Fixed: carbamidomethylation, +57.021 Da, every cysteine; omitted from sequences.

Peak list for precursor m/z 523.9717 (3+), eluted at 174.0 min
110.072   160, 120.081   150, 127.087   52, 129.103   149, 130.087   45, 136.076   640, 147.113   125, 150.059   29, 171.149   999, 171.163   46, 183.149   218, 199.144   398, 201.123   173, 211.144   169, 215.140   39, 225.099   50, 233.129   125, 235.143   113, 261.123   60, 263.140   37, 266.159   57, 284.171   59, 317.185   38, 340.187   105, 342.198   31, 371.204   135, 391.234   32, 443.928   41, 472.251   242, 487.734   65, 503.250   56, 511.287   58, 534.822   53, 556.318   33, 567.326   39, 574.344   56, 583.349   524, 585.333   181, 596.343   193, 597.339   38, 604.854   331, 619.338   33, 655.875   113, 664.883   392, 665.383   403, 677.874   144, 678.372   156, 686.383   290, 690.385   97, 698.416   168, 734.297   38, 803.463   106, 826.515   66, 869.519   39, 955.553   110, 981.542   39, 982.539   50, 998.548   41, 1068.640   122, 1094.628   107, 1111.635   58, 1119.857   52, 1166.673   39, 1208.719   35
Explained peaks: {"147.113": "y1 +K", "284.171": "y2 +H", "371.204": "y3 +S", "472.251": "y4 +T", "585.333": "y5 +L", "698.416": "y6 +L", "826.515": "y7 +K", "955.553": "y8 +E", "1068.640": "y9 +L", "534.822": "y9++", "583.349": "y10++ +P", "664.883": "y11++ +Y", "129.103": "y1-H2O", "130.087": "y1-NH3", "266.159": "y2-H2O", "567.326": "y5-H2O", "574.344": "y10-H2O++", "655.875": "y11-H2O++", "597.339": "b5-H2O", "340.187": "int PLE", "503.250": "int YPLE", "110.072": "Imm-H", "136.076": "Imm-Y", "665.383": "y11++ M+1"}
Ranked matches: {"[Carbamyl]-VVYPLEKLLTSHK": 0.99}
Molecular formula: C73H120N18O20 | Precursor mass error: +0.4 ppm | Protein match: H/ACA ribonucleoprotein complex subunit DKC1 (DKC1, O60832) | Neutral mass: 1568.893 Da | Order taken from the database: V1-V2

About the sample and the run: Biological source: Homo sapiens. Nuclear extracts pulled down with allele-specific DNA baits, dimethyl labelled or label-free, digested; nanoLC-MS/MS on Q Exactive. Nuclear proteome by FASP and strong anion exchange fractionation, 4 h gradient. The sample: strain: LoVo. Protein digestion was performed with trypsin. Fragmentation type: HCD.